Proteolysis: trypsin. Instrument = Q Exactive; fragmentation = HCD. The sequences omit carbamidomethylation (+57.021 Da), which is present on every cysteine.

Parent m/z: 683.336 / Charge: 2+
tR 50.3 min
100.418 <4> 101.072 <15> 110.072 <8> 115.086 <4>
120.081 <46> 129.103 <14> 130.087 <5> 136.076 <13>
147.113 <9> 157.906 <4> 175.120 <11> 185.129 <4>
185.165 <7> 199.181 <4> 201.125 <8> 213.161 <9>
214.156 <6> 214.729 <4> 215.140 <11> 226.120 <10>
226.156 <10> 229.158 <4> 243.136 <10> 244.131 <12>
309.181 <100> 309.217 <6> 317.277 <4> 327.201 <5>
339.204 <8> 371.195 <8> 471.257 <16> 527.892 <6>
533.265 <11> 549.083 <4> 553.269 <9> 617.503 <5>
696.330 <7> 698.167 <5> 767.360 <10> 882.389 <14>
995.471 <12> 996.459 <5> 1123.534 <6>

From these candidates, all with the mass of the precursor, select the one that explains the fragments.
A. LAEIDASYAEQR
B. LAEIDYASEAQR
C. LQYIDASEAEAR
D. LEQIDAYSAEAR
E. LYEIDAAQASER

D; LEQIDAYSAEAR. Matching the b and y ions to the spectrum gives 2 for A, 2 for B, 1 for C, 9 for D and 1 for E.

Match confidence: almost certain, 99%
Fragment assignments:
101.07,imm. Q
136.08,imm. Y
175.12,y1
215.14,a2
243.14,b2
371.20,b3
533.27,y5
553.27,y10-H2O²⁺
696.33,y6
767.36,y7
882.39,y8
995.47,y9
1123.53,y10